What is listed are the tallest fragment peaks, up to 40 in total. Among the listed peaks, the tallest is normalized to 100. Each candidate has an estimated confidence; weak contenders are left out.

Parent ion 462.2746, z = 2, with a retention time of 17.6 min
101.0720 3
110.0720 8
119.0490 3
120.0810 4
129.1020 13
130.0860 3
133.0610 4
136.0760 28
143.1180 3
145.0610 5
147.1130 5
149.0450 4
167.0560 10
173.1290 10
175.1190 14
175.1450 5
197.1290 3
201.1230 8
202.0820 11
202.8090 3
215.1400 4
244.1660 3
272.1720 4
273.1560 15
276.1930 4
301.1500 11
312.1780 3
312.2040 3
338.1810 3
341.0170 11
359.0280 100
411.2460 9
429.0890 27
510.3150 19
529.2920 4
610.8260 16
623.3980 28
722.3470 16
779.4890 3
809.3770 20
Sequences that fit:
- SGGVIVVHR (0.99)
Theoretical neutral mass: 922.5348 Da
Explained intensity: 28%
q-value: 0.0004
Order taken from the database: S1-G2
Ion assignments: 623.40 is y5 | 510.32 is y4 | 273.16 is a4 | 175.12 is y1 | 301.15 is b4 | 202.08 is b3 | 411.25 is y3 | 110.07 is imm. H | 145.06 is b2 | 312.20 is y5^2+ | 779.49 is y7 | 312.18 is y2

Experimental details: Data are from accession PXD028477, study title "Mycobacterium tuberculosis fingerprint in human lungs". The study's record names Homo sapiens and Mycobacterium tuberculosis H37Rv. Digested with trypsin. Measured on Q Exactive HF-X.